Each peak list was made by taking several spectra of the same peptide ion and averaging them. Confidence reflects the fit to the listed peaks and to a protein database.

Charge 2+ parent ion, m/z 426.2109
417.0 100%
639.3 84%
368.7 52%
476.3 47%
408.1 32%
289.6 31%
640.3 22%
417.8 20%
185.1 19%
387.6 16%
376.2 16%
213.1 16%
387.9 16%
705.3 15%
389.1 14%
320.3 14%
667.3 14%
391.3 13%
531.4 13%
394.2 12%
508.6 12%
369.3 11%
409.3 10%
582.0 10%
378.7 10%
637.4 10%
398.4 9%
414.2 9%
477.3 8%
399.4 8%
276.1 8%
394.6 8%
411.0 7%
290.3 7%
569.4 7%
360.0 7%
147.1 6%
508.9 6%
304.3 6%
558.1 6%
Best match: DPYSLEK (high)
Molecular formula: C38H58N8O14 | Monoisotopic mass: 850.4072 Da | Bond coverage: 5 of 6 | Protein's organism: Schizosaccharomyces pombe | Stretches of unproven order: S4-L5
Fragment matches:
* 147.1 = y1
* 185.1 = a2
* 213.1 = b2
* 276.1 = y2
* 320.3 = y5++
* 368.7 = y6++
* 376.2 = b3
* 417.0 = parent-H2O++
* 476.3 = y4
* 477.3 = y4 isotope
* 639.3 = y5
* 640.3 = y5 isotope
* 705.3 = b6

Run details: Sample organism: Schizosaccharomyces pombe. The peptide ions were fragmented by CID. Fragment m/z values are accurate only to about 0.5.